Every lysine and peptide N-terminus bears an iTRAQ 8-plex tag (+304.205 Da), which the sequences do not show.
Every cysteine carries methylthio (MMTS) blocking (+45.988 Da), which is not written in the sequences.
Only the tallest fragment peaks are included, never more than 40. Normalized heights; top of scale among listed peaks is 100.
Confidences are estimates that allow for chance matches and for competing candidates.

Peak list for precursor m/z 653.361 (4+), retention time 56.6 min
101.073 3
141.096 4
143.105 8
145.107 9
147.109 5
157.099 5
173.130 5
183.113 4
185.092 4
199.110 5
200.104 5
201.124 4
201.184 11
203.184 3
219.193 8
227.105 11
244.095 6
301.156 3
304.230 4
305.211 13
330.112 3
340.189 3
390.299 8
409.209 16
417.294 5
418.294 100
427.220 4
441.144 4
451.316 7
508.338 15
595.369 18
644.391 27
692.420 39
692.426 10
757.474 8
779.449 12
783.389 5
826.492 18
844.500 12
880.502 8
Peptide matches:
  IPEISIQDMTAQVTSPSGK - 99%
Mods: only the fixed ones | Bond coverage: 10 of 18 | Protein: Filamin-A (FLNA, P21333) | Position in protein: 2166-2184 | Residues the ladder does not order: P2-E3, I6-V13
Fragment assignments:
mz,ion
451.316,y1
508.338,y2
595.369,y3
692.426,y4
779.449,y5
880.502,y6
418.294,b1
644.391,b3
757.474,b4
844.500,b5
826.492,b5-H2O
390.299,a1
173.130,int IS-CO
183.113,int IS-H2O
185.092,int SP
200.104,int AQ
201.124,int IS
427.220,int PEIS
305.211,intact tag

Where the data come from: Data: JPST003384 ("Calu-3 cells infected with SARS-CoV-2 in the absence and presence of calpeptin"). The sample is from Homo sapiens. The sample: strain: Calu-3; material: cells. The digestion used trypsin. Data were collected on TripleTOF 5600.